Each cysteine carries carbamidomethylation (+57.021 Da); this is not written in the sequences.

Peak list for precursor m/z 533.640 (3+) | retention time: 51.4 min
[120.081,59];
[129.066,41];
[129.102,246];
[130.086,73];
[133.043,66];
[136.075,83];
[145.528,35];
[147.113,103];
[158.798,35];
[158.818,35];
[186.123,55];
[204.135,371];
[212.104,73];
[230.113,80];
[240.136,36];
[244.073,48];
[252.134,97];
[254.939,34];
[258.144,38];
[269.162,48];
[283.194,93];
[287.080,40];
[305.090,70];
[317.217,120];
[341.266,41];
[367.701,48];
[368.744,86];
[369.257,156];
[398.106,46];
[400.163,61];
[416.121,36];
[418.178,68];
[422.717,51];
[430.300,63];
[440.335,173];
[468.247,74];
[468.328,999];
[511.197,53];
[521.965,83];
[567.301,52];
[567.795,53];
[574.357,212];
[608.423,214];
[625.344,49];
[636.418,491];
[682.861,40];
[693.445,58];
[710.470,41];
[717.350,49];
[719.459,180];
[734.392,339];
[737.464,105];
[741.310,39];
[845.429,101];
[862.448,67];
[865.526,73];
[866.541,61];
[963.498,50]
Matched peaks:
- y(1) +K, 147.11
- y(2) +G, 204.14
- y(3) +I, 317.22
- y(4) +L, 430.30
- y(6) +GS, 574.36
- y(7) +C, 734.39
- y(7)^2+, 367.70
- y(8) +Q, 862.45
- y(9) +T, 963.50
- b(3) +RLV, 369.26
- b(4) +V, 468.33
- b(5)^2+ +P, 283.19
- b(6) +A, 636.42
- b(7) +T, 737.46
- b(8) +Q, 865.53
- y(1)-H2O, 129.10
- y(1)-NH3, 130.09
- y(2)-H2O, 186.12
- y(7)-NH3, 717.35
- y(8)-NH3, 845.43
- y(8)-H2O^2+, 422.72
- b(7)-H2O, 719.46
- a(3), 341.27
- a(4), 440.34
- a(6), 608.42
- internal-TQ-H2O, 212.10
- internal-TQ, 230.11
- internal-GSL-H2O, 240.14
- internal-GSL, 258.14
- internal-CGS-H2O, 287.08
- internal-CGS, 305.09
- internal-CGSL, 418.18
- immonium C(cam), 133.04
Potential peptides:
* RLVVPATQCGSLIGK (very strong, 99%)
Chemical formula: C69H123N21O20S; Matched intensity: 79%; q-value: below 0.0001; From protein: Poly(rC)-binding protein 1 (PCBP1, Q15365); Residues: 101-115; Precursor neutral mass: 1597.898 Da; Specificity: one end was not made by the enzyme; Residues the ladder does not order: R1-V3, G10-S11

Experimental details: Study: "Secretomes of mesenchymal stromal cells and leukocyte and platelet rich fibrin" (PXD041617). Sample origin: Homo sapiens. Sample details: material: L-PRF conditioned medium; extract: conditioned medium, 3 kDa ultrafiltration. Digestion enzyme: trypsin. For these measurements the instrument was LTQ Orbitrap Elite and fragmentation was done by HCD.